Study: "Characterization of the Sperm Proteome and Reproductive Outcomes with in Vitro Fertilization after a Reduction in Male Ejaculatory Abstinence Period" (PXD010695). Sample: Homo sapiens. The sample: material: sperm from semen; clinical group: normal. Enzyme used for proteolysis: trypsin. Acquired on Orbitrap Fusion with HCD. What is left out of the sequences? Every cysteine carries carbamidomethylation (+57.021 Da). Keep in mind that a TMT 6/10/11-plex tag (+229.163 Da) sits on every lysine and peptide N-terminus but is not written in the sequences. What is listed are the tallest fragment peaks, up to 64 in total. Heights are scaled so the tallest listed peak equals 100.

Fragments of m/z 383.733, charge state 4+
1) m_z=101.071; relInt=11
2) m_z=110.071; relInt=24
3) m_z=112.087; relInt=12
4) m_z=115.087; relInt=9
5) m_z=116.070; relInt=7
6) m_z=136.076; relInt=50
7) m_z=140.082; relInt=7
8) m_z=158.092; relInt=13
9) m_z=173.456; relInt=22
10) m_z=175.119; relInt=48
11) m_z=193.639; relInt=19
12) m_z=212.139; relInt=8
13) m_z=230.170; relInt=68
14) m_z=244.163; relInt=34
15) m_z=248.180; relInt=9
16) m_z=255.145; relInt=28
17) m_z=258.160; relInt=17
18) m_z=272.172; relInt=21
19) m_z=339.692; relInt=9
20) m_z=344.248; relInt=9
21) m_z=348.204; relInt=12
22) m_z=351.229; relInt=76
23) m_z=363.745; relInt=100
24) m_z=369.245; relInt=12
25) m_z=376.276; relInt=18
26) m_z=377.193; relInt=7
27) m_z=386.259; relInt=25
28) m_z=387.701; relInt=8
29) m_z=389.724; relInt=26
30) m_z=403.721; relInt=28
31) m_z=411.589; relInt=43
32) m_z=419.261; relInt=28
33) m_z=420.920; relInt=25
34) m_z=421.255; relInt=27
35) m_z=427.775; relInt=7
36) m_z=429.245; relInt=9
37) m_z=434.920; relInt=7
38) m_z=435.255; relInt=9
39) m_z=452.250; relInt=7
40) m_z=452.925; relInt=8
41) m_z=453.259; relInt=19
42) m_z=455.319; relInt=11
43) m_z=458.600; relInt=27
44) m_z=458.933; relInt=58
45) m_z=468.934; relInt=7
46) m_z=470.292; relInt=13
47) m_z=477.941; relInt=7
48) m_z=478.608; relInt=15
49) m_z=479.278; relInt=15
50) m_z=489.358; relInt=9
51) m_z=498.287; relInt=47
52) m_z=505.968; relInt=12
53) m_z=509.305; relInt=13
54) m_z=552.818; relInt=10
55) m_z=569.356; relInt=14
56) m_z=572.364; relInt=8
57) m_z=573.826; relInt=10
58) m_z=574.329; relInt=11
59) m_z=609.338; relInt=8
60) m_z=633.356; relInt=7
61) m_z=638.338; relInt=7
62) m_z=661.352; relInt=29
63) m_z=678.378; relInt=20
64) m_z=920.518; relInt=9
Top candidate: REYQPKPR
ID confidence: secure, 99%
PTMs: only the fixed ones; Monoisotopic mass: 1530.9036 Da; Matched intensity: 51%; Bonds covered: 7 of 7; Species: Homo sapiens; Neutral mass: 1530.903 Da
Annotation: [(363.745, "y4²⁺"), (230.170, "whole tag"), (136.076, "imm(Y)"), (175.119, "y1"), (498.287, "b2-NH3"), (661.352, "b3-NH3"), (419.261, "y5-NH3²⁺"), (403.721, "b4²⁺"), (255.145, "y2-NH3"), (421.255, "b6³⁺ isotope"), (420.920, "b6³⁺"), (272.172, "y2"), (678.378, "b3"), (193.639, "b1²⁺"), (258.160, "b2²⁺"), (158.092, "y1-NH3"), (509.305, "y6²⁺"), (112.087, "imm(R-NH3)"), (574.329, "y7²⁺ isotope"), (101.071, "imm(Q)"), (455.319, "internal-PK"), (573.826, "y7²⁺"), (339.692, "b3²⁺"), (427.775, "y5²⁺"), (452.250, "b5²⁺")]